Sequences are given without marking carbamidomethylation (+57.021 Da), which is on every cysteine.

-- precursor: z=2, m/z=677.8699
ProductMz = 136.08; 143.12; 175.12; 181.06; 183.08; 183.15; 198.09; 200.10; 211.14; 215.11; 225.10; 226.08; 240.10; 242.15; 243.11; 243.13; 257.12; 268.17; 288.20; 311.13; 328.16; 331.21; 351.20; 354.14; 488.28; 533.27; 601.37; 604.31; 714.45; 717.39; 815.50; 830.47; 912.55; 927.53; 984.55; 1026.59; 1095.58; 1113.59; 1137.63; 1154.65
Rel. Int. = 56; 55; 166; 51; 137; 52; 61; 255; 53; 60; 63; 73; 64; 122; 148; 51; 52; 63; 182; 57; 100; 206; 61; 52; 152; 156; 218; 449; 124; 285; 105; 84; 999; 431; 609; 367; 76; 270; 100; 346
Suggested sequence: AQQNPTLLAELR at M+1 (0.75); or AQQ(+0.98)NPTLLAELR (0.05); or AQQN(+0.98)PTLLAELR (0.05)
Observed mass: 1353.725 Da (M+1 peak)
Fragment ions (best match): y1 175.12, b2-NH3 183.08, b2 200.10, internal QN-CO 215.11, internal QN 243.11, internal EL 243.13, internal QQ 257.12, y2 288.20, b3-NH3 311.13, b3 328.16, y4 488.28, y5 601.37, y6 714.45, y7 815.50, y8 912.55, y9 1026.59, y10-NH3 1137.63, y10 1154.65
Likely co-fragmented peptide: AGIEGPLLASDVGR/2 at m/z 677.87, with b3 242.15, y3 331.21, y5 533.27, y6 604.31, y7 717.39, y8 830.47, y9 927.53, y10 984.55, y11 1113.59

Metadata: The sample derives from Homo sapiens. Sample conditions: clinical group: histologically normal; time: adult; material: colon; extract: basic reversed-phase peptide fractionation; method: basic reversed-phase fractionation, LTQ Orbitrap Elite; fraction: 08. The protease here was trypsin. Peptide fragmentation: HCD.